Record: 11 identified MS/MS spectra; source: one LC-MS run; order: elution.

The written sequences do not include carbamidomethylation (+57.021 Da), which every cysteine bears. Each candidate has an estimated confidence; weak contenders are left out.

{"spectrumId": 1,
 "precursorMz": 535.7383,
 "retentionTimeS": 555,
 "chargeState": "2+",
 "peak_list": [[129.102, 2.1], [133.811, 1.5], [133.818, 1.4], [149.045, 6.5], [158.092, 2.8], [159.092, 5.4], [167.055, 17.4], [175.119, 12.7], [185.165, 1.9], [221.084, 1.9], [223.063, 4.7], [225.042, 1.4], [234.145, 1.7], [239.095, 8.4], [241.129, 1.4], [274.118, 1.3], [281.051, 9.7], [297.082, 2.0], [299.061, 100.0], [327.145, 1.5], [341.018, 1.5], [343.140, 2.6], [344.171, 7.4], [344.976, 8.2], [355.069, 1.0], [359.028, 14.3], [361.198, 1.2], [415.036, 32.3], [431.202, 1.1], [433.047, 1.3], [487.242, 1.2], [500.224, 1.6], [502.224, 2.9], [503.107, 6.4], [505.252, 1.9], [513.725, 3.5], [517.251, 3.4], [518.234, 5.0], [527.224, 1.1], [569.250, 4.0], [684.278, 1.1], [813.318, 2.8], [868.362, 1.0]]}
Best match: TREDYCAR [90%]
Calculated monoisotopic mass: 1069.4611 Da
Neutral mass: 1069.462 Da
Interpreted peaks: 158.092 -> y1-NH3, 175.119 -> y1, 241.129 -> b2-NH3, 502.224 -> b4, 527.224 -> prec-NH3(2+), 569.250 -> y4, 684.278 -> y5, 813.318 -> y6

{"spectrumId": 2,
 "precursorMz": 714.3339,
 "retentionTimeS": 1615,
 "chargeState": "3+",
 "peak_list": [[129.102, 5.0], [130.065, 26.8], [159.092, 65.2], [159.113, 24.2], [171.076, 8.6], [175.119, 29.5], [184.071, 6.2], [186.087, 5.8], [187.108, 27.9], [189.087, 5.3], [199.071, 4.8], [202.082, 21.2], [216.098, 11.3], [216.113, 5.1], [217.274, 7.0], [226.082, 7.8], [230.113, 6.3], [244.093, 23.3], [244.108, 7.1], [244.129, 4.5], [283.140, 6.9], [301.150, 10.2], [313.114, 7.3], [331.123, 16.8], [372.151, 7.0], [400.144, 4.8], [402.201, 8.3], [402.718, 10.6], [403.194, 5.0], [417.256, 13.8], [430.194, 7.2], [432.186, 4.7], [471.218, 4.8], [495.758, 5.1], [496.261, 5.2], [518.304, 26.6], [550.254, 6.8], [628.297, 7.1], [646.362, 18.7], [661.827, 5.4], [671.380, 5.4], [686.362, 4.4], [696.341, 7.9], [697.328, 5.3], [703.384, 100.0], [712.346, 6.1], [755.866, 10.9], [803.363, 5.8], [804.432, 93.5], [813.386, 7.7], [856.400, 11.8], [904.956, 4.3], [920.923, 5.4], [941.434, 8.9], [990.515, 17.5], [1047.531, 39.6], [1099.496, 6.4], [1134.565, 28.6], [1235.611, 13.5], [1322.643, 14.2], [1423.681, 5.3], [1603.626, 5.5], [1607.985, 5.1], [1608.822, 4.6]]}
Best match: VSNESNSTSTSGWTGQTK[+114.0429]R [99%]
Calculated monoisotopic mass: 2139.9781 Da
Neutral mass: 2139.980 Da
Interpreted peaks: 159.092 -> W immonium, 159.113 -> a2, 171.076 -> internal ST-H2O, 175.119 -> y1, 184.071 -> internal SN-H2O, 186.087 -> internal GQ, 187.108 -> b2, 189.087 -> internal ST, 202.082 -> internal SN, 216.098 -> internal NE-CO, 216.113 -> internal GW-CO, 226.082 -> internal NE-H2O, 230.113 -> internal QT, 244.093 -> internal NE, 244.108 -> internal GW, 283.140 -> b3-H2O, 301.150 -> b3, 313.114 -> internal SNE-H2O, 331.123 -> internal SNE, 402.201 -> a4, 402.718 -> y6(2+), 417.256 -> y2, 430.194 -> b4, 432.186 -> internal TSGW, 495.758 -> y7(2+), 496.261 -> y7(2+) isotope, 518.304 -> y3, 646.362 -> y4, 661.827 -> y11(2+), 686.362 -> y5-NH3, 703.384 -> y5, 712.346 -> y12(2+), 755.866 -> y13(2+), 804.432 -> y6, 856.400 -> y15(2+), 920.923 -> y16(2+), 990.515 -> y7, 1047.531 -> y8, 1134.565 -> y9, 1235.611 -> y10, 1322.643 -> y11, 1423.681 -> y12

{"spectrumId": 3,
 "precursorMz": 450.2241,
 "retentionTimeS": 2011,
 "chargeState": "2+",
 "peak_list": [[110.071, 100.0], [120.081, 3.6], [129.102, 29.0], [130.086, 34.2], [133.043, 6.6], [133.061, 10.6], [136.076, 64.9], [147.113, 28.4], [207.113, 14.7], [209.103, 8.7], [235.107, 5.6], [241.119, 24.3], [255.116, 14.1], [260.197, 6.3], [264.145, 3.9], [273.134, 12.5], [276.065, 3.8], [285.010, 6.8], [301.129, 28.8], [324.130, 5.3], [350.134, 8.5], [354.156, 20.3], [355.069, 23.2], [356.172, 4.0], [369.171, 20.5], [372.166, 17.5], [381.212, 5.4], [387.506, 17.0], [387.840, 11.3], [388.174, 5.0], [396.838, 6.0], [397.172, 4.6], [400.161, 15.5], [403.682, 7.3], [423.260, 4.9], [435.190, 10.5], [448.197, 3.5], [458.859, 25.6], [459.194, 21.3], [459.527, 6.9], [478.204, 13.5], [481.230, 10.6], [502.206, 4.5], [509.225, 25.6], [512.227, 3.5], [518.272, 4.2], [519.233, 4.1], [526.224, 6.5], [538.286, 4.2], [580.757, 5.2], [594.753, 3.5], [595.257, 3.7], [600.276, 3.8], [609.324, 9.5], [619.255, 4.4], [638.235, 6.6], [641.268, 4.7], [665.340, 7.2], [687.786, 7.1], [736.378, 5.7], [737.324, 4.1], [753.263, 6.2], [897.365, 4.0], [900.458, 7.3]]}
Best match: YAFHYAK [95%]
Calculated monoisotopic mass: 898.4337 Da
Neutral mass: 898.434 Da
Interpreted peaks: 110.071 -> H immonium, 120.081 -> F immonium, 129.102 -> y1-H2O, 130.086 -> y1-NH3, 136.076 -> Y immonium, 147.113 -> y1, 207.113 -> a2, 235.107 -> b2, 356.172 -> internal AFH, 381.212 -> y3, 448.197 -> internal FHY, 518.272 -> y4, 519.233 -> b4, 665.340 -> y5, 736.378 -> y6
Probable co-eluting peptide: HYAHIDCPGHADYIK (4+), giving 260.197 -> y2, 301.129 -> b2, 372.166 -> b3, 423.260 -> y3, 509.225 -> b4, 538.286 -> y4, 609.324 -> y5, 897.365 -> b7, 900.458 -> y8

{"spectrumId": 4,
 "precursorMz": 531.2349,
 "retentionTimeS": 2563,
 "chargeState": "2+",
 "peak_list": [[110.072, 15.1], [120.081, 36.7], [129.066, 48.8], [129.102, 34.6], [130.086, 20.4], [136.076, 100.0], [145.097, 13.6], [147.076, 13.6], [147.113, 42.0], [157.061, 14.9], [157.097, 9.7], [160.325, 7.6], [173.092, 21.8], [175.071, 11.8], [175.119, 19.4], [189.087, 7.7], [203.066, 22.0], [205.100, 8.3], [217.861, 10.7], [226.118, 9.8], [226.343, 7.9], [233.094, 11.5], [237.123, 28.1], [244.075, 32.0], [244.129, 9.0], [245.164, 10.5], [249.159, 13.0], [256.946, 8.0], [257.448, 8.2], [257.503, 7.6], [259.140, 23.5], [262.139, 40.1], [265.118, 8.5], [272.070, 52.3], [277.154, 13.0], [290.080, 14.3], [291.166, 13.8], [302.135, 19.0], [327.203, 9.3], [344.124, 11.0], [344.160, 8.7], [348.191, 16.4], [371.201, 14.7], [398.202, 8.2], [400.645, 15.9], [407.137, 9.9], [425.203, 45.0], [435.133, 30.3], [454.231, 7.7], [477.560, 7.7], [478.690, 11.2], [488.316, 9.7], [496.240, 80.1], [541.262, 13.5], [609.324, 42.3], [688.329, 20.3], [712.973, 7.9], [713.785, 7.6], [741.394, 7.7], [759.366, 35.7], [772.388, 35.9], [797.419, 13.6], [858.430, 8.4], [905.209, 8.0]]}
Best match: ECYLAYDK [99%]
Calculated monoisotopic mass: 1060.4535 Da
Neutral mass: 1060.455 Da
Interpreted peaks: 129.102 -> y1-H2O, 130.086 -> y1-NH3, 136.076 -> Y immonium, 147.113 -> y1, 244.129 -> y2-H2O, 249.159 -> internal YL-CO, 262.139 -> y2, 272.070 -> b2-H2O, 277.154 -> internal YL, 290.080 -> b2, 348.191 -> internal YLA, 425.203 -> y3, 435.133 -> b3-H2O, 496.240 -> y4, 609.324 -> y5, 772.388 -> y6

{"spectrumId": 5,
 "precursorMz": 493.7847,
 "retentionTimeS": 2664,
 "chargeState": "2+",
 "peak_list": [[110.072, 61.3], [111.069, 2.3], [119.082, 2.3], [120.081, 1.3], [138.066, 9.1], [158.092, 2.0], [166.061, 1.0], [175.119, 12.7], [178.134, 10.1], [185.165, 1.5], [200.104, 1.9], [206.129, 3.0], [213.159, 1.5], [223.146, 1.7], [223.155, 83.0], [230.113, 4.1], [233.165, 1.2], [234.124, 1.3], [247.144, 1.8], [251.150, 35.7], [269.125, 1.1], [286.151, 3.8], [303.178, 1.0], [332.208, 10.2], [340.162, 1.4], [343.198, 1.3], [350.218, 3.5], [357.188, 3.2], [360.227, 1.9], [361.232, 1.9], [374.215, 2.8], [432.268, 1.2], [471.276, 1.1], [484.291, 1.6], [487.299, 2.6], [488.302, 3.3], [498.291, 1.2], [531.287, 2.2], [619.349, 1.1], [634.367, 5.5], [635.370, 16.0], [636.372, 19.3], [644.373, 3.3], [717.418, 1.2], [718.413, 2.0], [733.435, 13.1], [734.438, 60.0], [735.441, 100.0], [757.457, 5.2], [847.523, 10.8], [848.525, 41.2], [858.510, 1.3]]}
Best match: TQLLINER [90%]
Calculated monoisotopic mass: 985.5556 Da
Neutral mass: 985.555 Da
Interpreted peaks: 158.092 -> y1-NH3, 175.119 -> y1, 230.113 -> b2, 286.151 -> y2-H2O, 343.198 -> b3, 531.287 -> y4, 644.373 -> y5, 757.457 -> y6
Probable co-eluting peptide: HIVFLAQR (2+), giving 251.150 -> b2, 303.178 -> y2, 350.218 -> b3, 374.215 -> y3, 487.299 -> y4, 634.367 -> y5, 733.435 -> y6

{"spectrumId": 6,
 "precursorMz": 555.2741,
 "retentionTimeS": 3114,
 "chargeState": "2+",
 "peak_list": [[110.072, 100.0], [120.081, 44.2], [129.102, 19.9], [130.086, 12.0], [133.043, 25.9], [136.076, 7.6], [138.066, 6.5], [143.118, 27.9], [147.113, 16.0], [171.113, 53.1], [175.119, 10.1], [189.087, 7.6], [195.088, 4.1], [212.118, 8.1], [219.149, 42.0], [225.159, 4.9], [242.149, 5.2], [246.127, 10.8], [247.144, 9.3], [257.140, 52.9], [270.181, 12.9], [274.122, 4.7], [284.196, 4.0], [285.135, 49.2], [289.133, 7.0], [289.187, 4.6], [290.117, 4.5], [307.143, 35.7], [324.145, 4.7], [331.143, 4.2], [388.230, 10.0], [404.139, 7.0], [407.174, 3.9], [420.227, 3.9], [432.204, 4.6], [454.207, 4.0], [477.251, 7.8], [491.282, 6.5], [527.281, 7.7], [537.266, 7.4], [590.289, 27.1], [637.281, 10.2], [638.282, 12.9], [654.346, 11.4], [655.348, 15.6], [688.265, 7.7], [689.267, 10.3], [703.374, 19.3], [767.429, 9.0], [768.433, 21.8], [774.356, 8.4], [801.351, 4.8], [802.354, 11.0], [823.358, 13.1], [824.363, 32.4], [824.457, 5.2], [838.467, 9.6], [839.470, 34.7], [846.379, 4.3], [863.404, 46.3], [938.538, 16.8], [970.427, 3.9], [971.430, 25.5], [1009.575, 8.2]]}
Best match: FVCLSDNVR [99%]
Calculated monoisotopic mass: 1108.5335 Da
Neutral mass: 1108.534 Da
Interpreted peaks: 120.081 -> F immonium, 133.043 -> C(cam) immonium, 175.119 -> y1, 219.149 -> a2, 247.144 -> b2, 388.230 -> y3, 407.174 -> b3, 432.204 -> y7(2+), 590.289 -> y5, 703.374 -> y6, 846.379 -> y7-NH3, 863.404 -> y7
Probable co-eluting peptide: HFWCGLCK (2+), giving 147.113 -> y1, 285.135 -> b2, 307.143 -> y2, 420.227 -> y3, 477.251 -> y4, 637.281 -> y5, 688.265 -> b5, 801.351 -> b6, 823.358 -> y6, 970.427 -> y7

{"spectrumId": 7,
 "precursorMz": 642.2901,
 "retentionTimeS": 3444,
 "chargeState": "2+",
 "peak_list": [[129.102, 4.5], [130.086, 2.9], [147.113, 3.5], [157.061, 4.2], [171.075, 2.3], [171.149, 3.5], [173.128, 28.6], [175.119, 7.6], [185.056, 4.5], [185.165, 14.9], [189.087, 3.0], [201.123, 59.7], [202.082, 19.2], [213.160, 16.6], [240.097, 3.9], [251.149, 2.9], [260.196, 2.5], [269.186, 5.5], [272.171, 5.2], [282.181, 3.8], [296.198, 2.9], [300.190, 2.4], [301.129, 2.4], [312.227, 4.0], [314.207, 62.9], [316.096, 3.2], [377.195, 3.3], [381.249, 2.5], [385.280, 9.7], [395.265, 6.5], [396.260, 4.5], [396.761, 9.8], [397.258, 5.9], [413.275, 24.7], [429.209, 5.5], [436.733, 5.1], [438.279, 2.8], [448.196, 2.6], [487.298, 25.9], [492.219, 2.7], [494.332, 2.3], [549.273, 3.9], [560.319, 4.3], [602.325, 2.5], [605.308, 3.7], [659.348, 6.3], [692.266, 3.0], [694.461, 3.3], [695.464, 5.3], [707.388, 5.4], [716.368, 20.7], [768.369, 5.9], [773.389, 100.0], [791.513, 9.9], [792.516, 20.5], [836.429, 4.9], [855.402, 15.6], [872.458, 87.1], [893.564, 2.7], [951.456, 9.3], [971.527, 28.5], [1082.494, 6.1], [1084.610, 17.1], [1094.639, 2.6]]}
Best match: SNMDEFYHIK [90%]
Calculated monoisotopic mass: 1282.5652 Da
Neutral mass: 1282.566 Da
Interpreted peaks: 129.102 -> y1-H2O, 130.086 -> y1-NH3, 147.113 -> y1, 185.056 -> b2-NH3, 202.082 -> b2, 260.196 -> y2, 316.096 -> b3-NH3, 397.258 -> y3, 560.319 -> y4, 707.388 -> y5, 836.429 -> y6, 951.456 -> y7, 1082.494 -> y8
Probable co-eluting peptide: TVLVVGGGDGGVVR (2+), giving 175.119 -> y1, 201.123 -> b2, 314.207 -> b3, 413.275 -> b4, 487.298 -> y5, 602.325 -> y6, 659.348 -> y7, 716.368 -> y8, 773.389 -> y9, 872.458 -> y10, 971.527 -> y11, 1084.610 -> y12

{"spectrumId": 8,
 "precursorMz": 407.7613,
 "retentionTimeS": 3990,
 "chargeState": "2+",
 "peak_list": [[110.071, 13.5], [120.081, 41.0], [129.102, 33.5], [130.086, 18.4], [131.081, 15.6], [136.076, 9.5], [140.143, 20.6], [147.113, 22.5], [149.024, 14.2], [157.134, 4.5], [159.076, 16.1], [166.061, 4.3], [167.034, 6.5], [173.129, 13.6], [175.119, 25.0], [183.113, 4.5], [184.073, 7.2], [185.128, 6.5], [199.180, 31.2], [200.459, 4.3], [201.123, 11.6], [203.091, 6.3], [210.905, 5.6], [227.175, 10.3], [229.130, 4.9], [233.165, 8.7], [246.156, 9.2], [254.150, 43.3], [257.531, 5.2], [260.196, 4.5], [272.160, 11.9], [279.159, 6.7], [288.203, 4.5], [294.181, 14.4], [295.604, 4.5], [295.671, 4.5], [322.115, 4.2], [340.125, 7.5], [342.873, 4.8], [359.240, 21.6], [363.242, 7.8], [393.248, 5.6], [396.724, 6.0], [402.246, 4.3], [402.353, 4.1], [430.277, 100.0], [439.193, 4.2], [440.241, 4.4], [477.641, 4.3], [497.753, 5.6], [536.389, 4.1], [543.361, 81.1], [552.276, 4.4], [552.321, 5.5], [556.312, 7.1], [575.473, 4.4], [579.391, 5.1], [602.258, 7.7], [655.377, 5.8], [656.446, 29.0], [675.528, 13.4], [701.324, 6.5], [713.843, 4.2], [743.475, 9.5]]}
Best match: ASLLALAR [99%]
Calculated monoisotopic mass: 813.5072 Da
Neutral mass: 813.508 Da
Interpreted peaks: 131.081 -> a2, 157.134 -> internal LA-CO, 159.076 -> b2, 173.129 -> internal SL-CO, 175.119 -> y1, 183.113 -> internal SL-H2O, 185.128 -> internal LA, 199.180 -> internal LL-CO, 201.123 -> internal SL, 227.175 -> internal LL, 229.130 -> y2-NH3, 246.156 -> y2, 254.150 -> b3-H2O, 272.160 -> b3, 359.240 -> y3, 430.277 -> y4, 543.361 -> y5, 656.446 -> y6, 743.475 -> y7

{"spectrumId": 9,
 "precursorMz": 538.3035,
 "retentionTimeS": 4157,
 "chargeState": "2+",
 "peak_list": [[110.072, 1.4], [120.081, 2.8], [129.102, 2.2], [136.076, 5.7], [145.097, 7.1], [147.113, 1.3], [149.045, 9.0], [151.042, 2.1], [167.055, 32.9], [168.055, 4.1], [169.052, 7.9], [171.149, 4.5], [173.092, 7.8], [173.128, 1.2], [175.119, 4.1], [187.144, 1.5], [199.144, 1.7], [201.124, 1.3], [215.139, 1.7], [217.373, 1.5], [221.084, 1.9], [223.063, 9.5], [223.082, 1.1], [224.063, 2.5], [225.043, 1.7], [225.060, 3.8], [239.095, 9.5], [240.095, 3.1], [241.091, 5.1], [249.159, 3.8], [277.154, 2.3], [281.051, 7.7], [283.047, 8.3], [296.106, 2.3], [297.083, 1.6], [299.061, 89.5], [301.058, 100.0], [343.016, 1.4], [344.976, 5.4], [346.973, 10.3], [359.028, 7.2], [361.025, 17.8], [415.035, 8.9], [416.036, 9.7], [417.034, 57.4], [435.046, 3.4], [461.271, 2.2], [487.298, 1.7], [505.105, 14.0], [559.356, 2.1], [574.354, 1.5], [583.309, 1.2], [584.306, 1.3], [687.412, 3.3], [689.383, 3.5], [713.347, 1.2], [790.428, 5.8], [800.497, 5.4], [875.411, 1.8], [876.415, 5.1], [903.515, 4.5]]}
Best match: TALTDLSNLK [90%]
Calculated monoisotopic mass: 1074.5921 Da
Neutral mass: 1074.592 Da
Interpreted peaks: 129.102 -> y1-H2O, 145.097 -> a2, 147.113 -> y1, 173.092 -> b2, 461.271 -> y4, 574.354 -> y5, 689.383 -> y6, 790.428 -> y7, 903.515 -> y8

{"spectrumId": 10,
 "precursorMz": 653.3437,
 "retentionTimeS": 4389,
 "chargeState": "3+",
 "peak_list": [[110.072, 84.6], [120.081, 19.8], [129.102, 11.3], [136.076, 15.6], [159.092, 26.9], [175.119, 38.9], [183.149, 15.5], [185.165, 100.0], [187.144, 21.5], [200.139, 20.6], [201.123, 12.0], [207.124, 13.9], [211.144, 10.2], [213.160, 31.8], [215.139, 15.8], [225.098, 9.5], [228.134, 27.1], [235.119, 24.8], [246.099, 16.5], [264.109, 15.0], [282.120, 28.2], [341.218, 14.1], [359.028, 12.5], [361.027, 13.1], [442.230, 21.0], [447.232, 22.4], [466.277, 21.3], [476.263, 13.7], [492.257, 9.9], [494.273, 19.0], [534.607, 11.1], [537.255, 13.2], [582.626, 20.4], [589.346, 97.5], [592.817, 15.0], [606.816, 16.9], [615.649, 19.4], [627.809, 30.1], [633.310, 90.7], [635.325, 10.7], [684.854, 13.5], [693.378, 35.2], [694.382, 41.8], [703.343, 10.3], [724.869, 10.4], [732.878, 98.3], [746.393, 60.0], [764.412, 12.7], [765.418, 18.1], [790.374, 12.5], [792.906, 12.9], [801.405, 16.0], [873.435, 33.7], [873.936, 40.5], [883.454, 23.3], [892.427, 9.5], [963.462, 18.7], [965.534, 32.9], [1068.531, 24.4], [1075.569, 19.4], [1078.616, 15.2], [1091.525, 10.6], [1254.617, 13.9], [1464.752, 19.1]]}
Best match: LVGSHPLWGQHLWNSAR [99%]
Calculated monoisotopic mass: 1957.0071 Da
Neutral mass: 1957.009 Da
Interpreted peaks: 110.072 -> H immonium, 159.092 -> W immonium, 175.119 -> y1, 183.149 -> internal PL-CO, 185.165 -> a2, 207.124 -> internal HP-CO, 211.144 -> internal PL, 213.160 -> b2, 225.098 -> internal SH, 235.119 -> internal HP, 264.109 -> internal GSH-H2O, 282.120 -> internal GSH, 442.230 -> y7(2+), 447.232 -> y4, 466.277 -> a5, 476.263 -> b5-H2O, 494.273 -> b5, 582.626 -> y15(3+), 606.816 -> b11(2+), 615.649 -> y16(3+), 627.809 -> y10(2+), 633.310 -> y5, 732.878 -> y12(2+), 746.393 -> y6, 801.405 -> y13(2+), 873.435 -> y15(2+), 873.936 -> y15(2+) isotope, 883.454 -> y7, 1068.531 -> y9, 1075.569 -> b10, 1254.617 -> y10, 1464.752 -> y12

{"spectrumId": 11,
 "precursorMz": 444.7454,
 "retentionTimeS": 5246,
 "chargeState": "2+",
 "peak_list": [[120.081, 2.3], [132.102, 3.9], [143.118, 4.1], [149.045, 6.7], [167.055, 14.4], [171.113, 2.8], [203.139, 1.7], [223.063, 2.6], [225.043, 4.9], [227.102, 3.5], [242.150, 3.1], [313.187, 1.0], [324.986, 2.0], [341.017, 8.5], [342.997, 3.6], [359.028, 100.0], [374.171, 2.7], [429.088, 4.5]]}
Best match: GLAAPEFAL [90%]
Calculated monoisotopic mass: 887.4753 Da
Neutral mass: 887.476 Da
Interpreted peaks: 120.081 -> F immonium, 132.102 -> y1, 143.118 -> a2, 171.113 -> b2, 203.139 -> y2, 242.150 -> b3, 313.187 -> b4

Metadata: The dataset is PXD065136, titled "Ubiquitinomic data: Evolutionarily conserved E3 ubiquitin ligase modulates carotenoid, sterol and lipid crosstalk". Source species: Phaffia rhodozyma. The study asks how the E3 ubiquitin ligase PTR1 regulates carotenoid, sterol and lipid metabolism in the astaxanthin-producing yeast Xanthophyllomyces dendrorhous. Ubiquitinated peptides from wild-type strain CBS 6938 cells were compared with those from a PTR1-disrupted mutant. Recorded for this sample: strain: CBS 6938; genotype: wild type; material: cells; time: 12 h culture; extract: K-ε-GG ubiquitin remnant peptide enrichment. Digestion: trypsin. Mass spectrometer: Q Exactive HF-X. Fragmentation method: HCD.